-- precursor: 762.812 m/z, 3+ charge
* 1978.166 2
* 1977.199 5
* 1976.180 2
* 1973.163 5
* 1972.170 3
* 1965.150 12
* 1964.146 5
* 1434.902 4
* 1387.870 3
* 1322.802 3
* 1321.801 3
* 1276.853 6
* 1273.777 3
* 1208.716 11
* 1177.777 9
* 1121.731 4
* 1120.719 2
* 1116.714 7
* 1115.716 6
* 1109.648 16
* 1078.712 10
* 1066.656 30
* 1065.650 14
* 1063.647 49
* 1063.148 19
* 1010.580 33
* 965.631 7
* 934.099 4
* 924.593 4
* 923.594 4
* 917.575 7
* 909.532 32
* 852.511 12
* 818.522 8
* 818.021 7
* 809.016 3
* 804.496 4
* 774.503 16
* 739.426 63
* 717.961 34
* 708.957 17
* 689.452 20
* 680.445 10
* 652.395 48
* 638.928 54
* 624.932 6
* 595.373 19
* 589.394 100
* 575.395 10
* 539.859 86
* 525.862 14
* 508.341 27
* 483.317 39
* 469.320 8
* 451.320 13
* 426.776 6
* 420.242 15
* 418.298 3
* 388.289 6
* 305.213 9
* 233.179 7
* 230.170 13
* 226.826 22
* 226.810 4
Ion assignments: 451.32 (y1 +K[TMTpro]), 508.34 (y2 +G), 595.37 (y3 +S), 652.40 (y4 +G), 739.43 (y5 +S), 852.51 (y6 +L), 909.53 (y7 +G), 1010.58 (y8 +T), 1109.65 (y9 +V), 1208.72 (y10 +V), 1321.80 (y11 +I), 934.10 (y13++ +K[TMTpro]L), 420.24 (b1 +[TMTpro]-D), 426.78 (b2++ +K[TMTpro]), 965.63 (b3 +L), 483.32 (b3++), 1078.71 (b4 +I), 539.86 (b4++), 1177.78 (b5 +V), 589.39 (b5++), 1276.85 (b6 +V), 638.93 (b6++), 689.45 (b7++ +T), 717.96 (b8++ +G), 774.50 (b9++ +L), 818.02 (b10++ +S), 680.45 (b7-H2O++), 708.96 (b8-H2O++), 809.02 (b10-H2O++), 305.21 (whole tag), 818.52 (b10++ isotope), 1322.80 (y11 isotope)
Match: [TMTpro]-DK[TMTpro]LIVVTGLSGSGK[TMTpro] (firm, 99%)
Elemental formula: C84[13C]21H183N19[15N]6O29
Monoisotopic mass: 2285.4140 Da
Matched intensity: 72%
Cleavages seen: 13 of 13
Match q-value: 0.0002
Order taken from the database: none

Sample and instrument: Digestion was done with trypsin. The peptides were measured on Orbitrap Fusion Lumos.